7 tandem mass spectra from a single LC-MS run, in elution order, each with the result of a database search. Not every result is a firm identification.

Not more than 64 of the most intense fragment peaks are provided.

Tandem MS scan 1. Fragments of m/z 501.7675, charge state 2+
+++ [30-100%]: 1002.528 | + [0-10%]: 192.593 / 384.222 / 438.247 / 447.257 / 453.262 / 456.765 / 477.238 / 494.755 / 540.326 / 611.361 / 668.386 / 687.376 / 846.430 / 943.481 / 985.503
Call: RAALGAAGC(cam)R [probable]
Mods: carbamidomethylation on C9; Molecular formula: C39H71N17O12S; Protein match: Riboflavin biosynthesis protein RibD (ribD, Q57DY3); Stretches of unproven order: A2-A6, C9-R10
Peak assignments: b6 at 540.326, b7 at 611.361, b8 at 668.386, y9 at 846.430, p at 1002.528

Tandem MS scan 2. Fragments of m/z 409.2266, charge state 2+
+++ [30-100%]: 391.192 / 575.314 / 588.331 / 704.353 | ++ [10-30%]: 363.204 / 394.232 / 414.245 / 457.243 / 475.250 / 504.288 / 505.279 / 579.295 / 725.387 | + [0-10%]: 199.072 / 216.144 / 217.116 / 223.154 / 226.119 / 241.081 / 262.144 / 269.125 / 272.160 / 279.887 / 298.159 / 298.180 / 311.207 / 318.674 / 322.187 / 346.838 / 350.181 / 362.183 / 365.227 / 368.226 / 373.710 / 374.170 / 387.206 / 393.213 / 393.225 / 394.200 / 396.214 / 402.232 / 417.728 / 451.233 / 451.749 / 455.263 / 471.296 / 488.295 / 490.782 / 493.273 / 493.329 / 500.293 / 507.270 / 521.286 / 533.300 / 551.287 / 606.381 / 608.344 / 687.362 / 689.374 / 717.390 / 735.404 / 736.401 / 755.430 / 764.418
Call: LEAISER [likely]
Peak assignments: AIS internal at 272.160, y3-NH3 at 374.170, y3 at 391.192, y5 at 575.314, y6 at 704.353

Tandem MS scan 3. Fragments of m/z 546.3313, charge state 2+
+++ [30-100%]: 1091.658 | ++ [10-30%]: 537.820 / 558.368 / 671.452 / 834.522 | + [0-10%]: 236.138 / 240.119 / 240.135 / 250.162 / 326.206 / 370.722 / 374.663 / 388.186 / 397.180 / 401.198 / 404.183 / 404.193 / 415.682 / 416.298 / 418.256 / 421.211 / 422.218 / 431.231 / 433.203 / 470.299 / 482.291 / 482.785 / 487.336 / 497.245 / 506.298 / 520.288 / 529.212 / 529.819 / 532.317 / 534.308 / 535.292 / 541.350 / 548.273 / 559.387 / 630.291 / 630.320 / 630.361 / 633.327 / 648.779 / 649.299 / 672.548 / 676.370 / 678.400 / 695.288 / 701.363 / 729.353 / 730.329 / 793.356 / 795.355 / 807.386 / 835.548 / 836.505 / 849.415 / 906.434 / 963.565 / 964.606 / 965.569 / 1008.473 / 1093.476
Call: KEYLAAIKR [confident]
Mods: none; Molecular formula: C50H86N14O13; Protein match: Outer membrane protein assembly factor BamD (comL, Q57C87); Stretches of unproven order: I7-R9
Peak assignments: b2-H2O at 240.135, b3-NH3 at 404.183, y3 at 416.298, b3 at 421.211, y8++ at 482.291, y4 at 487.336, p-NH3++ at 537.820, y5-NH3 at 541.350, y5 at 558.368, y6 at 671.452, b6 at 676.370, y7 at 834.522, y8 at 963.565, p at 1091.658

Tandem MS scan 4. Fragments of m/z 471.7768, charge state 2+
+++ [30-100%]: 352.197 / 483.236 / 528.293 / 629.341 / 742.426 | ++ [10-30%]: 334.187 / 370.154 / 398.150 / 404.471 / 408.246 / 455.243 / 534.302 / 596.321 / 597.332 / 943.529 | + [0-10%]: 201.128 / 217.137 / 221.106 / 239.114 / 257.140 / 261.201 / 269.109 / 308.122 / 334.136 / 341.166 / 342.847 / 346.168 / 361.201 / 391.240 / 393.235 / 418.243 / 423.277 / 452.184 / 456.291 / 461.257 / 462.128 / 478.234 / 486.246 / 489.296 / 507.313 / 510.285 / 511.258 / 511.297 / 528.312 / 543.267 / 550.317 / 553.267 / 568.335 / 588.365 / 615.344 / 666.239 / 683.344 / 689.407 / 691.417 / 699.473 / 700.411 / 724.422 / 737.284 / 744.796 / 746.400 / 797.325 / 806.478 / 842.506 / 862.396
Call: TVLTHMIK [confident]
Mods: none; Molecular formula: C42H75N11O11S; Protein match: Cfa, cyclopropane-fatty-acyl-phospholipid synthase (cfa, Q57ER6); Stretches of unproven order: T1-V2, I7-K8
Peak assignments: LTH-H2O internal at 334.187, LTH internal at 352.197, THM internal at 370.154, y3 at 391.240, LTHM internal at 483.236, y4-H2O at 510.285, y4 at 528.293, b5-H2O at 534.302, y5 at 629.341, b6 at 683.344, y6-H2O at 724.422, y6 at 742.426

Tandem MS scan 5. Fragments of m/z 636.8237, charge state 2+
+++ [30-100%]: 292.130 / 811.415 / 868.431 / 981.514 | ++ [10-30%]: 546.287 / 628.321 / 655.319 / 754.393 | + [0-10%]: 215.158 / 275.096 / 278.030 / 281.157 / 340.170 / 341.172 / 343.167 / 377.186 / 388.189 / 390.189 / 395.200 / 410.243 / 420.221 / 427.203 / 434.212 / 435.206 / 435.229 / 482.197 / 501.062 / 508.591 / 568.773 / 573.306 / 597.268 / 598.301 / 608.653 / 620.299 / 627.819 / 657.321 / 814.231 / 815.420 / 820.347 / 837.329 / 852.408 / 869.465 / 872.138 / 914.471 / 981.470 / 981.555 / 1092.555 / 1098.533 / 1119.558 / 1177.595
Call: YQIGGVGYYPR [confident]
Mods: none; Molecular formula: C60H85N15O16; Protein match: Murein endopeptidase K (BruAb2_0083, Q57A00); Stretches of unproven order: Y1-Q2, Y9-P10
Peak assignments: b2 at 292.130, b3-NH3 at 388.189, y3 at 435.229, y4 at 598.301, p-H2O++ at 627.819, p-NH3++ at 628.321, y5 at 655.319, y6 at 754.393, y7 at 811.415, y8 at 868.431, y9 at 981.514, y10-NH3 at 1092.555, b10 at 1098.533

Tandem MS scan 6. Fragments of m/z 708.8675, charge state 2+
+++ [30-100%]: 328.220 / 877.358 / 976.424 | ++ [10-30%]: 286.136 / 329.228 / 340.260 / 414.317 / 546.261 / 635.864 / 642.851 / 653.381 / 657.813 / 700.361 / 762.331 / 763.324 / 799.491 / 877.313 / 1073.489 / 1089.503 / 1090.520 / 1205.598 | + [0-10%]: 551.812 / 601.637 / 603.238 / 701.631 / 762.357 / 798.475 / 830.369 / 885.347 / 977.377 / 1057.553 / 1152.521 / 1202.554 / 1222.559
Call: TILIVDDDEDLR [probable]
Mods: none; Molecular formula: C60H101N15O24; Protein match: DNA-binding response regulator (BruAb1_1981, Q57AP9); Stretches of unproven order: T1-L3, D7-R12
Peak assignments: b3 at 328.220, ILI internal at 340.260, p-NH3++ at 700.361, y6 at 762.331, y7 at 877.358, y8 at 976.424, y9 at 1089.503

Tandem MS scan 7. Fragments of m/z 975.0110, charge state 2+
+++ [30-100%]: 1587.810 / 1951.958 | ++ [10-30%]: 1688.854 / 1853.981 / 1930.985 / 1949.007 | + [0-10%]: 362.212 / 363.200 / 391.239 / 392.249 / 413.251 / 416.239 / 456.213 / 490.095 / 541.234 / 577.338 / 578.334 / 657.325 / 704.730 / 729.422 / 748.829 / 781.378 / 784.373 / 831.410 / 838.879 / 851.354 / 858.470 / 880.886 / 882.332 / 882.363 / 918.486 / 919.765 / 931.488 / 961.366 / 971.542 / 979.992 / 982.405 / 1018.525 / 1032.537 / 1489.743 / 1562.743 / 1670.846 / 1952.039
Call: LFTPPFDVTPQEPGYIK [probable]
Mods: none; Molecular formula: C94H137N19O26; Protein match: Cyclic beta 1-2 glucan synthetase (BruAb1_0108, Q57FR0); Stretches of unproven order: L1-F2, P4-V8, P10-E12, P13-K17
Peak assignments: b3 at 362.212, y5 at 577.338, PPFDVT internal at 657.325, y8 at 931.488, b9 at 1018.525, y9 at 1032.537, y14 at 1587.810, y15-H2O at 1670.846, y15 at 1688.854, p at 1949.007

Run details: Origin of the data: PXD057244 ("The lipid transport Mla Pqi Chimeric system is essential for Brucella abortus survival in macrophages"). Taxon: Brucella abortus. Cells lysed with DDM buffer and sonicated; avidin blocking; MpcA-StrepTag affinity purification on MagStrep XT beads; FASP tryptic digestion; LC-MS/MS on a timsTOF Pro. Recorded for this sample: material: cell lysate; extract: Strep-tag affinity pull-down of MpcA (MagStrep XT beads). Digestion enzyme: trypsin. For these measurements the instrument was timsTOF Pro.